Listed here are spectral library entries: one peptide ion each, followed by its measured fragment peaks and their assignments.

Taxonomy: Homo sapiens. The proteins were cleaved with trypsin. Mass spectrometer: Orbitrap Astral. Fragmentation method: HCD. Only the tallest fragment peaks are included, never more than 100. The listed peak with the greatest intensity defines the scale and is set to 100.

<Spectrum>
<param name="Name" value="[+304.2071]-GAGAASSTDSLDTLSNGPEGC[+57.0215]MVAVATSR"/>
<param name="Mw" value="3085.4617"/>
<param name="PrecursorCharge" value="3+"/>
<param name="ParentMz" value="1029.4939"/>
<mz_values>110.072 118.061 120.081 136.076 142.049 155.085 175.120 200.139 232.115 239.114 269.989 316.686 329.706 334.246 339.127 346.124 359.712 362.200 362.235 371.157 372.201 373.129 374.173 381.167 392.141 394.717 403.146 405.286 417.196 419.235 434.239 440.754 450.160 522.357 533.310 536.214 537.766 538.775 555.270 555.740 557.042 569.308 585.300 604.339 611.816 616.343 623.803 633.351 635.671 649.253 660.324 678.216 690.424 701.845 706.290 719.396 728.192 752.438 761.400 770.259 802.316 805.613 807.338 810.349 844.223 871.082 873.360 902.767 905.379 907.475 908.486 930.749 951.488 960.493 994.473 1008.815 1014.771 1022.509 1031.460 1034.831 1051.497 1109.562 1141.562 1173.501 1180.533 1181.551 1184.600 1204.061 1218.608 1222.622 1250.524 1277.595 1334.620 1488.715 1498.613 1535.704 1614.764 1639.811 1666.725 1767.589</mz_values>
<intensity_values>53 13 41 17 14 15 49 14 14 12 14 13 24 14 15 12 28 23 19 13 16 31 18 14 13 16 14 14 22 22 88 26 21 13 20 15 28 45 50 43 28 19 21 17 19 87 21 14 29 22 27 46 16 20 19 100 63 61 15 25 18 13 22 14 73 33 22 72 15 37 42 19 18 26 13 38 20 46 23 34 31 20 14 12 15 14 15 16 16 32 14 41 79 12 14 100 24 19 15 18</intensity_values>
<ann>"" "" "" "" "" "" "y1" "" "" "" "" "" "" "a1" "" "" "" "" "b1" "" "" "" "" "" "" "" "" "" "int. TDSL" "" "y4" "" "" "" "y5" "" "" "" "" "" "" "" "" "y6" "" "" "" "" "" "" "" "" "" "" "" "b6" "" "" "" "" "" "" "" "" "" "" "" "" "" "b8" "b8 isotope" "" "" "" "y9" "" "" "b9" "" "" "y10" "" "" "" "y11" "" "" "" "" "b11" "" "y12" "y13" "" "" "y15" "" "" "" ""</ann>
</Spectrum>
P(correct): 99%

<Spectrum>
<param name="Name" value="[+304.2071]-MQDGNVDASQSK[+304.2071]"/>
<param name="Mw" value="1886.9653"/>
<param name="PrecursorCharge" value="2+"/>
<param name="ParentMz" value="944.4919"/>
<mz_values>114.073 143.081 175.157 178.167 198.088 228.156 230.171 232.176 233.180 284.033 305.213 309.119 329.145 340.172 376.253 382.231 386.165 390.176 408.260 427.180 435.261 436.256 445.167 447.166 451.317 459.289 470.277 487.326 537.156 538.349 564.309 568.227 572.232 602.204 607.362 637.300 648.395 649.352 649.385 666.407 668.222 676.259 679.344 734.291 747.885 753.450 766.403 772.367 780.438 786.310 822.413 822.442 824.480 831.361 841.448 847.471 850.407 859.354 877.491 886.452 921.476 922.502 926.482 935.480 939.505 949.472 969.510 976.525 1003.424 1018.498 1025.783 1038.576 1043.498 1046.534 1055.524 1064.507 1069.471 1118.522 1126.453 1148.127 1163.544 1186.500 1195.504 1204.549 1209.641 1222.577 1239.588 1262.568 1276.587 1404.242 1423.627 1487.677 1532.715 1567.687 1689.829 1708.813 1726.823 1728.845 1731.886 1732.857</mz_values>
<intensity_values>9 10 11 9 10 8 25 18 52 9 42 9 8 10 7 7 15 10 25 8 9 65 7 11 52 9 15 11 10 94 56 7 13 11 16 9 13 9 10 24 8 10 100 8 9 34 9 8 57 12 36 15 23 14 7 11 58 7 10 12 33 39 23 27 21 15 8 7 8 11 16 12 10 14 20 45 7 7 11 11 8 8 12 10 45 12 13 8 10 8 8 9 7 7 8 13 20 11 15 23</intensity_values>
<ann>"" "" "" "" "" "" "" "" "" "" "cleaved tag" "" "int. NVD" "" "" "" "int. DGNV" "" "a1" "" "" "b1" "" "" "y1" "" "" "" "" "y2" "b2" "" "" "" "" "" "y3-H2O" "" "y3-NH3" "y3" "" "" "b3" "" "" "y4" "" "" "" "" "a5" "" "y5" "" "" "" "b5" "" "" "" "a6" "" "" "parent-H2O++" "y6" "b6" "" "" "" "" "" "y7" "" "" "" "b7" "" "b8-NH3" "" "" "" "" "" "b9-H2O" "y9" "b9" "" "" "" "" "" "" "" "" "" "" "" "" "" ""</ann>
</Spectrum>
P(correct): 99%

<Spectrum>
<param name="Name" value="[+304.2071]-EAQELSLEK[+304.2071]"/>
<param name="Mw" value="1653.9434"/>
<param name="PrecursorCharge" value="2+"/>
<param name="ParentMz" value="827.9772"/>
<mz_values>110.071 113.071 140.363 146.062 155.044 175.120 176.159 183.112 191.084 194.179 203.066 230.168 244.092 294.693 295.176 296.164 297.127 305.218 314.152 328.186 388.286 393.211 395.191 406.264 434.255 451.320 455.187 480.287 483.243 483.741 498.264 522.163 527.243 536.811 538.333 553.270 562.349 571.312 576.834 580.361 585.301 588.291 594.288 607.445 617.324 617.821 625.367 626.303 633.355 661.393 664.403 684.429 685.429 687.238 714.355 725.423 734.418 742.264 762.400 771.395 775.240 780.481 783.383 783.910 818.969 846.337 851.807 857.523 876.462 876.547 890.436 893.566 907.998 916.539 921.472 962.525 979.859 1005.752 1015.021 1022.598 1057.582 1067.596 1075.604 1109.580 1113.016 1120.277 1134.944 1165.636 1186.632 1204.647 1232.566 1303.333 1407.680 1469.866 1476.802 1493.813 1494.713 1497.829 1499.859 1869.066</mz_values>
<intensity_values>20 21 19 16 28 27 38 18 18 19 20 93 16 19 17 22 27 17 17 16 35 21 20 19 55 100 16 29 26 60 19 27 17 36 20 27 18 25 36 56 20 32 19 21 16 23 31 17 28 35 18 21 77 16 31 31 30 24 80 23 18 36 16 26 23 18 47 50 23 34 55 33 56 16 16 35 34 26 16 26 27 26 20 23 25 19 35 30 18 26 20 51 24 20 20 79 16 25 33 25</intensity_values>
<ann>"" "" "" "" "" "" "" "" "" "" "" "" "" "" "" "" "" "cleaved tag" "" "" "" "" "" "a1" "b1" "y1" "" "" "" "" "" "" "" "" "" "" "y2-H2O" "" "" "y2" "" "" "" "" "" "" "" "" "b3" "" "" "" "" "" "" "" "" "" "b4" "" "" "y4" "" "" "parent-H2O++" "" "" "" "" "y5-NH3" "" "y5" "" "" "" "b6" "" "" "" "y6" "b7-H2O" "" "b7" "" "" "" "" "" "b8-H2O" "b8" "" "" "" "" "" "" "" "" "" ""</ann>
</Spectrum>
P(correct): 99%